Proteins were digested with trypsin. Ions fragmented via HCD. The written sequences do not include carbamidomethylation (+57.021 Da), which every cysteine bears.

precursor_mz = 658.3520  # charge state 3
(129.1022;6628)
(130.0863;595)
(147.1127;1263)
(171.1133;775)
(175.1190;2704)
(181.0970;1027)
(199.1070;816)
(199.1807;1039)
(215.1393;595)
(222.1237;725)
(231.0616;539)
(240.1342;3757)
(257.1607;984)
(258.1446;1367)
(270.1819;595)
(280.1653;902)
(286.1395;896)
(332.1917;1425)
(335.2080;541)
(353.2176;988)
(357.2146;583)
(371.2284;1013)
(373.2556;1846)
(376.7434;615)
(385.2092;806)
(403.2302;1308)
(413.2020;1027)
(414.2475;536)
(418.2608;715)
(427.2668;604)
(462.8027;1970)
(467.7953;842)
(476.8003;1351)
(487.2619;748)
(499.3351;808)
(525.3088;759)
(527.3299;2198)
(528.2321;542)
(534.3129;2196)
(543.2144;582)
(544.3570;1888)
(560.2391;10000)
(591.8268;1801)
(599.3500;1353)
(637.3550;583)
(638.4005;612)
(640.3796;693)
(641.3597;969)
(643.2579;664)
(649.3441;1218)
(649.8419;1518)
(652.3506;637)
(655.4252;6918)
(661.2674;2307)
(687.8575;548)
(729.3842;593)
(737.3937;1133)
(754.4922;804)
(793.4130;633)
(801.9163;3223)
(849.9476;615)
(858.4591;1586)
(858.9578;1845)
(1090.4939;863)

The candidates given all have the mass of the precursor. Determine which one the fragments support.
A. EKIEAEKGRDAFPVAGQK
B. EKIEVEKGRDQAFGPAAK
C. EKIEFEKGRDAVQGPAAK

A

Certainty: 0.99
Interpreted peaks: 129.1022 [y1-H2O], 130.0863 [y1-NH3], 147.1127 [y1], 240.1342 [b2-H2O], 257.1607 [y2-H2O], 258.1446 [b2], 332.1917 [y3], 353.2176 [b3-H2O], 371.2284 [b3], 403.2302 [y4], 599.3500 [y6], 637.3550 [y12^2], 652.3506 [p-H2O^3], 687.8575 [b12^2], 737.3937 [y14^2], 801.9163 [y15^2], 849.9476 [b16^2], 858.4591 [y16^2], 858.9578 [y16^2 isotope]